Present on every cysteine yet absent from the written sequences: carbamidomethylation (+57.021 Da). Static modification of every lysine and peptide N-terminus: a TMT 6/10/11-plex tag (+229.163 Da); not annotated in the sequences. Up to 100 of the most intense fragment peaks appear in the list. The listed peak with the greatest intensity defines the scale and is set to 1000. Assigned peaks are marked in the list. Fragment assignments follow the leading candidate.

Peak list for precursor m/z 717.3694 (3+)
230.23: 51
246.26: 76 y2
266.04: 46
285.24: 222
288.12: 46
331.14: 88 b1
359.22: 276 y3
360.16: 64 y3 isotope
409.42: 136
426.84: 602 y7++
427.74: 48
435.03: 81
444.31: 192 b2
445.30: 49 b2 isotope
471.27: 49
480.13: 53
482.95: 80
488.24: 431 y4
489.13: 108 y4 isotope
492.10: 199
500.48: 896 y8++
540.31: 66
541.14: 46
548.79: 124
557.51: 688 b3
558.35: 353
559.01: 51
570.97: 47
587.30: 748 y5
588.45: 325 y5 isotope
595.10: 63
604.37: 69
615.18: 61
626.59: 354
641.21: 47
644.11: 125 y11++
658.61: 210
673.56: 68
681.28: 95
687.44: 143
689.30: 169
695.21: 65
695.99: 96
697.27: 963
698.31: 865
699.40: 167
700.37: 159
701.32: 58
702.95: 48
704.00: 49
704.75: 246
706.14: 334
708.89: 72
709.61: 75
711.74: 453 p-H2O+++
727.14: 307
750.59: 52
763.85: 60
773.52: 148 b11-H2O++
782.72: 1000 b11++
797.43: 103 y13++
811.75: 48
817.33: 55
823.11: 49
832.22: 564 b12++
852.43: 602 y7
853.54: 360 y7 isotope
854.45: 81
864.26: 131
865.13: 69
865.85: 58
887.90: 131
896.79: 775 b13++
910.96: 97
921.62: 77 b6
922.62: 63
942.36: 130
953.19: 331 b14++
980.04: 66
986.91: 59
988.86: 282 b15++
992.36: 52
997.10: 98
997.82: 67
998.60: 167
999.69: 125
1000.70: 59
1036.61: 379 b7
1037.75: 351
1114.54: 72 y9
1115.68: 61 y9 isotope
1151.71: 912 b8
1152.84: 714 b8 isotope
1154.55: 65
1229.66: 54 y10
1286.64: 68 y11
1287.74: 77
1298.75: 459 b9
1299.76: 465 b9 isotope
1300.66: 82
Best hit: TLLCFGDDFHQVELAR
Confidence: 99%
Not ruled out: none
Precursor mass error: +1.6 ppm
Backbone bonds with an ion: 13 of 15
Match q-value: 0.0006
Measured neutral mass: 2149.086 Da
Order not fixed by the main ion series: C4-F5, H10-Q11

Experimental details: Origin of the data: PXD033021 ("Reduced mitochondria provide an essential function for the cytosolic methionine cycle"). The biological source of the sample is Paratrimastix pyriformis. The sample: material: cells; tmt channels: differential centrifugation subcellular fractions (LOPIT). Proteolysis was carried out with trypsin. Note that the data were acquired on Orbitrap Fusion with CID fragmentation. Fragment tolerance: 0.5 m/z.